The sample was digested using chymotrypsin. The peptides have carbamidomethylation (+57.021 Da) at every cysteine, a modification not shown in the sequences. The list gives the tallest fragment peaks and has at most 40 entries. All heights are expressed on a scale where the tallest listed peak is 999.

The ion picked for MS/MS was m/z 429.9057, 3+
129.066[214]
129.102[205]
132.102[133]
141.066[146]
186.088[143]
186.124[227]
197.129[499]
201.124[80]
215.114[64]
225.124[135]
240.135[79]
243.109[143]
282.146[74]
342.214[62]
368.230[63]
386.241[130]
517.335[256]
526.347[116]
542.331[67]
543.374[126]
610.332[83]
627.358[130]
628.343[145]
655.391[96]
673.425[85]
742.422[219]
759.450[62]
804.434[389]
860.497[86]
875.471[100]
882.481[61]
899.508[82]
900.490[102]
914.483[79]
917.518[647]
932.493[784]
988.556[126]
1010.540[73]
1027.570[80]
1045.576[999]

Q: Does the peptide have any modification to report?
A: None.

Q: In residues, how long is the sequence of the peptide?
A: 12 residues in total.

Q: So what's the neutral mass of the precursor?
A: By the relation M = (m/z − 1.00728) × 3, M is 1286.695 Da.

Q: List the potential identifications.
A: {"EIGAGTSEVRRL": "99%"}

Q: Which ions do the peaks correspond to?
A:
ion	m/z
y(10)	1045.576
y(8)	917.518
y(6)-NH3	742.422
int GA	129.066
int GAG	186.088
b(2)-H2O	225.124
y(1)	132.102
y(9)	988.556
y(4)	543.374
y(4)-NH3	526.347
y(8)-NH3	900.490
y(5)-NH3	655.391
y(7)	860.497
y(8)-H2O	899.508
y(10)-H2O	1027.570
b(3)-H2O	282.146
y(6)	759.450

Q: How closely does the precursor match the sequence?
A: Calculated m/z 429.9054 implies an error of +0.8 ppm.

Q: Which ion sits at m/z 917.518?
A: m/z 917.518 is identified as y(8), representing the last 8 residues (GTSEVRRL), charge 1+.